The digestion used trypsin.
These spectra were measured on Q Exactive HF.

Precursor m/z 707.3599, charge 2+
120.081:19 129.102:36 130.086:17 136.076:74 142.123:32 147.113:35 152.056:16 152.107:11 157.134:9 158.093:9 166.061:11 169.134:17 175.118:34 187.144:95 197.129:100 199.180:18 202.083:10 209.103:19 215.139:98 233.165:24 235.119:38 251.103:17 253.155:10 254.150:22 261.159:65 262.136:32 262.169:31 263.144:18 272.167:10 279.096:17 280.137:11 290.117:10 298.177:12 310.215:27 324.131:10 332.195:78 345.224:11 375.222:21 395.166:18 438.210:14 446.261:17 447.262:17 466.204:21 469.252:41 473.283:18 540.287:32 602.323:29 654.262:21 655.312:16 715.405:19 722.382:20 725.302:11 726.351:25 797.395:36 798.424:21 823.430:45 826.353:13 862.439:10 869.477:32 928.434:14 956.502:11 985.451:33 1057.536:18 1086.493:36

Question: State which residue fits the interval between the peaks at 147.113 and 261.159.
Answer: The spacing of 114.046 matches asparagine (N), whose residue mass is 114.043.

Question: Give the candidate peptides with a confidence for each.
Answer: ITLTGMAADAHANK
Match probability: 99%

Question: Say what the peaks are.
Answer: 129.10 [y1-H2O], 130.09 [y1-NH3], 147.11 [y1], 187.14 [a2], 197.13 [b2-H2O], 209.10 [internal-AH], 215.14 [b2], 261.16 [y2], 290.12 [internal-TGM], 310.22 [b3-H2O], 324.13 [internal-DAH], 332.20 [y3], 395.17 [internal-ADAH], 469.25 [y4], 540.29 [y5], 655.31 [y6], 726.35 [y7], 797.40 [y8], 928.43 [y9], 985.45 [y10], 1086.49 [y11]

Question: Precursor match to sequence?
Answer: We calculate m/z 707.3614, so the error is -2.1 ppm.

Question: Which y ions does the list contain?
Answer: y1, y2, y3, y4, y5, y6, y7, y8, y9, y10 and y11.

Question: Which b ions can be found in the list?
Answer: b2.

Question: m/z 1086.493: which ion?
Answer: m/z 1086.493, ion y11, the last 11 residues (TGMAADAHANK), charge 1+.